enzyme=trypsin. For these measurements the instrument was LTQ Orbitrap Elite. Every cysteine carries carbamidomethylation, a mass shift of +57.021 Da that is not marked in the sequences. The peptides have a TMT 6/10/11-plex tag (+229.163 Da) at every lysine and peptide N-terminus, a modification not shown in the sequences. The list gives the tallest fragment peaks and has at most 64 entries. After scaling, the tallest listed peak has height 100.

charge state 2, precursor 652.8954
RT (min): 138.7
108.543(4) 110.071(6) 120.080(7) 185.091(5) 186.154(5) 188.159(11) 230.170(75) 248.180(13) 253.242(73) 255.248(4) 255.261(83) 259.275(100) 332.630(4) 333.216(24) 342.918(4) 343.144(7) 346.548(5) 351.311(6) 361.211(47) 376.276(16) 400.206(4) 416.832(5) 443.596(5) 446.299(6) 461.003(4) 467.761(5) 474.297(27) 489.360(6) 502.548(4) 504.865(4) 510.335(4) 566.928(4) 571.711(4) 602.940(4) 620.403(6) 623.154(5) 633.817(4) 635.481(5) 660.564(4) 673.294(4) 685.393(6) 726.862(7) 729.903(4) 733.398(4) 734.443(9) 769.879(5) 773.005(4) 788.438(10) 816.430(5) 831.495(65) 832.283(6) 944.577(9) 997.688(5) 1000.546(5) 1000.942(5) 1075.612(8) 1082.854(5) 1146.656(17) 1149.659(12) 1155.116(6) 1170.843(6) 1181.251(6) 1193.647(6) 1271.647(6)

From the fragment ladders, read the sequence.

The precursor ion at m/z 652.8954 carries charge 2+, so its neutral mass is 1303.776 Da.

With water plus a proton (19.018) as the starting point, the y ladder from the C-terminus reads:
y1 376.276: +357.258 = K(+229.16)
y2 489.360: +113.084 = L/I
y3 620.403: +131.043 = M
y4 734.443: +114.040 = N
y5 831.495: +97.052 = P
y6 944.577: +113.082 = L/I
Interval from the last y ion to the full peptide (MH+): 360.21 = M with the terminal +229.16

b-ion series, N-terminus onward, starting at 1.007 (a proton):
b1 361.211: +360.204 = M with the terminal +229.16
b2 474.297: +113.086 = L/I
b4 685.393: +211.096 = a gap that fits N + P (order open)
b5 816.430: +131.037 = M
From the last b ion to the whole peptide (MH+ - H2O): 470.34 = a gap that fits K(+229.16) + L/I (order open)

For the matched peptide, MLPNMLK, the calculated mass is 1303.776 Da. The masses do not tell L from I, so that choice is not read from the ladders.

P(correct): 99%
Peak annotations:
376.276: y1
489.360: y2
620.403: y3
734.443: y4
831.495: y5
944.577: y6
361.211: b1
474.297: b2
685.393: b4
816.430: b5
333.216: a1
446.299: a2
788.438: a5
343.144: internal-PNM
230.170: tag ion